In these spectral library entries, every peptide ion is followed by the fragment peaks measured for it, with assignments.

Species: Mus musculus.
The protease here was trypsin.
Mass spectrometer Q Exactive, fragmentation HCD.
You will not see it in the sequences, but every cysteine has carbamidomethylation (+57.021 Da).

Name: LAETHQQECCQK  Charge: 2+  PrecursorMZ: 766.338
109.479 12
110.072 100 immonium H
124.803 12
129.102 91 y1-18
129.832 12
130.087 25 y1-17
133.043 25 immonium C(cam)
138.055 14
147.114 70 y1
147.391 13
157.133 45 a2
159.203 13
175.119 36
178.064 31
185.128 58 b2
191.883 15
204.086 40
204.134 20
211.546 15
213.087 32
228.172 17
234.146 20
239.114 24 TH internal
240.135 20
246.182 74
253.093 51
257.160 17 y2-18
258.145 45 y2-17
260.087 39
266.126 16 HQ internal
275.173 28 y2
314.170 25 b3
393.177 15
420.209 24
435.200 20 y3
438.734 14
502.158 24
505.260 23
516.314 32
521.177 22
524.280 27 a5
535.178 16
552.276 40 b5
559.231 60 y8^2
569.299 18
595.232 49 y4
609.754 78 y9^2
610.249 37
665.762 24 y10-17^2
674.273 38 y10^2
680.332 41 b6
709.792 25 y11^2
710.292 30 y11^2 M+1
712.324 18
721.337 18
724.276 33 y5
747.369 100
748.338 66
749.305 69
757.336 20 parent-18^2
757.835 90 parent-17^2
758.326 45
808.392 23 b7
834.316 21 y6-18
835.318 24 y6-17
852.337 36 y6
853.321 21
874.145 14
937.437 21 b8
963.350 50 y7-17
980.405 64 y7
981.383 26
1097.458 19 b9
1117.440 47 y8
1218.475 29 y9
1280.604 28
Reliability: 99%

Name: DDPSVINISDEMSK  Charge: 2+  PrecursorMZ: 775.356
115.170 3
120.081 4
129.102 14 y1-18
130.086 6 y1-17
131.083 3
136.076 13
137.650 3
138.001 3
147.113 9 y1
157.097 11 PS-28 internal
159.092 6
167.082 27 PS-18 internal
169.098 5
172.841 3
173.129 18 IS-28 internal
175.120 4
185.056 7
185.092 23 PS internal
195.238 3
201.124 11 IS internal
203.066 7 a2
205.600 4
216.135 5 y2-18
228.135 6 IN internal
231.063 5 b2
234.124 5
234.146 26 y2
243.134 5
256.166 6
266.151 36 PSV-18 internal
274.122 15
284.161 31 PSV internal
286.139 9
347.230 13
365.184 9 y3
369.252 5
370.130 6
397.136 46 b4-18
397.246 9 PSVI internal
415.148 14 b4
454.214 10
460.314 6
470.234 6
472.218 8
494.226 10 y4
496.205 37 b5-18
511.289 6 PSVIN internal
514.214 13 b5
555.256 8
572.301 6
603.909 5
609.263 6 y5
624.374 8 PSVINI internal
627.293 12 b6
628.312 7
644.306 17
645.708 8
645.801 19
645.979 6
652.309 10
652.807 13
660.332 48 y12^2
667.347 8
676.349 8
696.285 43 y6
757.413 6
809.376 23 y7
895.647 6
918.008 6
923.417 73 y8
1036.500 100 y9
1038.492 10 b10-18
1047.479 7
1079.568 13
1135.563 24 y10
1176.551 12
1222.599 24 y11
1232.569 7
1379.341 7
Reliability: 99%

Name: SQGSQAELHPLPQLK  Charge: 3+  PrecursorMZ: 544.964
115.087 19
120.081 26
129.103 89 y1-18
130.086 31 y1-17
136.076 46
143.118 98
145.098 12
147.113 51 y1
155.081 13
157.134 12
164.035 13
171.113 56
173.092 22
173.129 32
175.119 21
179.049 16
181.061 32
183.113 10
185.092 13
185.166 13
187.108 10
197.129 15
199.072 22 b2-17
199.181 20
201.088 10
201.124 22
212.103 10
213.160 10
215.140 14
216.099 100 b2
217.082 11
217.136 20
226.120 14
227.176 18
229.118 15
234.145 27
240.134 10
242.151 10
244.167 14
245.133 11
255.109 11 b3-18
256.130 20
260.197 19 y2
265.142 10
273.120 14 b3
300.155 10
301.186 11
339.203 10 LPQ internal
390.210 13
417.254 10
437.250 14
442.170 10
448.277 24
450.879 11
455.263 36
485.309 67 y4
489.283 18
511.263 9
513.268 11
521.603 15
524.283 10
526.267 17
527.948 19
529.273 43
554.333 12
561.364 16
573.339 19 y10^2
573.988 15
579.325 76
607.280 17
611.340 11
617.019 23
628.347 21
629.358 16
633.316 12
642.363 13
654.339 15
663.330 29
667.344 14
675.389 20
678.824 11
679.051 17
680.875 15
695.447 64 y6
703.355 25
709.395 80 y13^2
723.347 23
761.886 19
764.910 24 y14-17^2
789.472 21
832.501 14 y7
859.976 15
860.400 14
861.437 13
887.477 18
918.519 45
933.468 18
945.580 20 y8
1106.737 11
1272.697 15
Reliability: 99%